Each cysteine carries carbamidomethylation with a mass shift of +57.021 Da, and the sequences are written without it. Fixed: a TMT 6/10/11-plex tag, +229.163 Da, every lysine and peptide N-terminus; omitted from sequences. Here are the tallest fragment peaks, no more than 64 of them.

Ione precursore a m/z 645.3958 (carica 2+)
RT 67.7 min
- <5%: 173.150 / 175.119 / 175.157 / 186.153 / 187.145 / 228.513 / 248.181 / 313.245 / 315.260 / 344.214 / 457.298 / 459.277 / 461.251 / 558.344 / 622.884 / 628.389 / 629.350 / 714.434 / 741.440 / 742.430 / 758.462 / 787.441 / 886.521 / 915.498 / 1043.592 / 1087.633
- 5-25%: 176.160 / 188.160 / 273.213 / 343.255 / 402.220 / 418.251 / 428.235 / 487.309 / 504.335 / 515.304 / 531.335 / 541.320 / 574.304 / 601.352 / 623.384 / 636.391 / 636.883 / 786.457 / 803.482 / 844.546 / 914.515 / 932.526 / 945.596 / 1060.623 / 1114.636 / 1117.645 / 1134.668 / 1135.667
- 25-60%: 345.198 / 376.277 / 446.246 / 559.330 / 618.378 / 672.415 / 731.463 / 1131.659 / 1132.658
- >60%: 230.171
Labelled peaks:
* 376.277 = y1
* 504.335 = y2
* 618.378 = y3
* 731.463 = y4
* 844.546 = y5
* 945.596 = y6
* 345.198 = b1
* 446.246 = b2
* 559.330 = b3
* 672.415 = b4
* 786.457 = b5
* 914.515 = b6
* 487.309 = y2-NH3
* 601.352 = y3-NH3
* 714.434 = y4-NH3
* 428.235 = b2-H2O
* 541.320 = b3-H2O
* 418.251 = a2
* 531.335 = a3
* 758.462 = a5
* 886.521 = a6
* 636.391 = parent-H2O^2
* 636.883 = parent-NH3^2
* 230.171 = intact tag
Interpretation: DTILNQK
P(correct): 99%
Next best: none
Chemical formula: C51[13C]8H102N12[15N]2O17
Calculated mass: 1288.7756 Da
Precursor error: +1.1 ppm
Explained intensity: 64%
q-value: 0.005
Precursor neutral mass: 1288.777 Da
Order taken from the database: none

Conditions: The sample was sourced from Saccharomyces cerevisiae. Experimental condition: strain: BY4743 (diploid); material: isolated nuclei. Protein cleavage by trypsin. Recorded on Q Exactive.